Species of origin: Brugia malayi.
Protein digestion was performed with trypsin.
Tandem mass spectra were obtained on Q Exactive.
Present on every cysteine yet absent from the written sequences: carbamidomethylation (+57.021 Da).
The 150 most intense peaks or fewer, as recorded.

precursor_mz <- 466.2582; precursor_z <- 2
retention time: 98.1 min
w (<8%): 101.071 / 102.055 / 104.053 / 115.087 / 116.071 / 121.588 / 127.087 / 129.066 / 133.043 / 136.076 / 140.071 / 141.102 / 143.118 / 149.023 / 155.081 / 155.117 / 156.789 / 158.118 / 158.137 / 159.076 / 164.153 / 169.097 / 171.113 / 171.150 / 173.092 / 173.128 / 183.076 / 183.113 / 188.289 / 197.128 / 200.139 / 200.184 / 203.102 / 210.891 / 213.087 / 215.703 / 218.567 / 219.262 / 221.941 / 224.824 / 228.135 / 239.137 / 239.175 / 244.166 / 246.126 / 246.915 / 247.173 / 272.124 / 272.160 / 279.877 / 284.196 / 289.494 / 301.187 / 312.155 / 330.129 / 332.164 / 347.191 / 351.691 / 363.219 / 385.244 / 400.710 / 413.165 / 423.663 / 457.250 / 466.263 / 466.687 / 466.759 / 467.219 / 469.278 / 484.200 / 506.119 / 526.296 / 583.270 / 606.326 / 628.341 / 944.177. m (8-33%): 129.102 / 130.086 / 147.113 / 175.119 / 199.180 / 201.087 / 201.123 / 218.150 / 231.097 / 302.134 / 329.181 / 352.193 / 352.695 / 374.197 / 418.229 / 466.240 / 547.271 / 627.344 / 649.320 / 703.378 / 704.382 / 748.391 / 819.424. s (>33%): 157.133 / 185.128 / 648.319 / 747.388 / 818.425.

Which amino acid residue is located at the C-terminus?
Lysine, i.e. K.

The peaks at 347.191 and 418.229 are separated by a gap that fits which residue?
For a gap of 71.038, the match is alanine (A), with residue mass 71.037.

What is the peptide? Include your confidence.
IAVTEAEAK [99%]

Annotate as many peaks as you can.
y7 at 747.388, b2 at 185.128, y6 at 648.319, a2 at 157.133, y8 at 818.425, y2 at 218.150, y1-H2O at 129.102, y5 at 547.271, y1 at 147.113, y7 13C at 748.391, y7++ at 374.197, internal TE at 231.097, y3-H2O at 329.181, y4 at 418.229, y1-NH3 at 130.086, internal EA at 201.087, y2-NH3 at 201.123, y8 13C at 819.424, y6 13C at 649.320, internal TEA at 302.134, b3 at 284.196, internal AEA at 272.124, internal EA-CO at 173.092, y3 at 347.191, internal AV at 171.113, E immonium at 102.055, internal EA-H2O at 183.076, internal AV-CO at 143.118, internal TE-H2O at 213.087, internal TE-CO at 203.102, y2-H2O at 200.139, a2 13C at 158.137, internal AVT at 272.160, internal EAE at 330.129, parent-H2O++ at 457.250, y8-H2O++ at 400.710, b4 at 385.244

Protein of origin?
E1 ubiquitin-activating enzyme (Bma-uba-1, A0A1I9G3P0), residues 827 to 835 (other genes whose proteins hold it: 1).

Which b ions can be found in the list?
b2, b3 and b4.

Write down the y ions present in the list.
y1, y2, y3, y4, y5, y6, y7 and y8.